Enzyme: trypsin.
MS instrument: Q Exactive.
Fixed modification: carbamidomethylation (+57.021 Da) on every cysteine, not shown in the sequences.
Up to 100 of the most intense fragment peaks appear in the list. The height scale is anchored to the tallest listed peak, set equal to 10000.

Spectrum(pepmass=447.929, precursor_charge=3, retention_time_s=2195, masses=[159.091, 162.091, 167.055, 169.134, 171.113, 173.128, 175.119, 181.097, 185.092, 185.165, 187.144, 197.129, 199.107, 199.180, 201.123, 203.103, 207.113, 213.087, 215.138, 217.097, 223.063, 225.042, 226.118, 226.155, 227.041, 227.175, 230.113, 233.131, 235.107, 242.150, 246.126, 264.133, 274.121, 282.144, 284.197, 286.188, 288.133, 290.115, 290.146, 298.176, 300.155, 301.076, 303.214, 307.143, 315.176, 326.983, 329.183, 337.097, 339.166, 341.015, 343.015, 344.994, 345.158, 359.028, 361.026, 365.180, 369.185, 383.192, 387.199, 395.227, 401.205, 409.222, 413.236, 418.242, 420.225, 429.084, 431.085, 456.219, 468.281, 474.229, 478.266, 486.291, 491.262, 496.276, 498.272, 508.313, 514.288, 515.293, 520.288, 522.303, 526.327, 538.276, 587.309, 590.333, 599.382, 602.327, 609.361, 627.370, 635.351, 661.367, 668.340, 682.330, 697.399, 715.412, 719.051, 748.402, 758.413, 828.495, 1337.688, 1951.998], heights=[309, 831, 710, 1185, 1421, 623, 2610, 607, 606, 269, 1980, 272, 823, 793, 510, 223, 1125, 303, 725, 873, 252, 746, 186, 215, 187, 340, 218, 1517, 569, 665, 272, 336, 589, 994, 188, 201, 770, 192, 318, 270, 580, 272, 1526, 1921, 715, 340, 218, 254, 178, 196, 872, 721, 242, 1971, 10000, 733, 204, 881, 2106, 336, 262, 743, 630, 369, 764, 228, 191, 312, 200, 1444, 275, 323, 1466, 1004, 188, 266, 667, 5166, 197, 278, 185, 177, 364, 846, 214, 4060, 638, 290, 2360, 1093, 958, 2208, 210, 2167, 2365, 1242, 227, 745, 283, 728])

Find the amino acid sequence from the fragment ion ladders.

With a charge of 3+, the precursor at m/z 447.929 amounts to 1340.765 Da as a neutral molecule.

For the y series, read from the C-terminus and start from water plus a proton (19.018):
y2 303.214: +284.196 = a gap that could be K + R
y3 418.242: +115.028 = D
y4 515.293: +97.051 = P
y5 602.327: +87.034 = S
y6 715.412: +113.085 = L/I
y7 828.495: +113.083 = L/I
Difference between MH+ and the last y ion: 513.28 = residues left unassigned

b fragments, read from the N-terminus, starting with one proton (1.007):
b2 199.107: +198.100 = a gap that could be P + T
b3 300.155: +101.048 = T
b4 401.205: +101.050 = T
b5 514.288: +113.083 = L/I
b6 627.370: +113.082 = L/I

These steps get as far as <gap 198.100>TTLLLSPD<gap 284.196>, leaving the gaps open. L stands for leucine or isoleucine, which have the same mass.

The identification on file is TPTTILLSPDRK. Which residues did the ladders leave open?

TP weighs 198.100, for the gap of 198.100.
RK weighs 284.196, for the gap of 284.196.
Calculated mass 1340.766 Da; observed 1340.765 Da.

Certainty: very high, 99%
Ions assigned: a2 at 171.113 | b2-H2O at 181.097 | b2 at 199.107 | b3-H2O at 282.144 | y2-NH3 at 286.188 | int LSP at 298.176 | b3 at 300.155 | y2 at 303.214 | b4-H2O at 383.192 | b4 at 401.205 | y3 at 418.242 | int SPDR at 456.219 | a5 at 486.291 | b5-H2O at 496.276 | y4-NH3 at 498.272 | b5 at 514.288 | y4 at 515.293 | int PTTIL at 526.327 | y5 at 602.327 | b6-H2O at 609.361 | b6 at 627.370 | y6-H2O at 697.399 | y6 at 715.412 | y7 at 828.495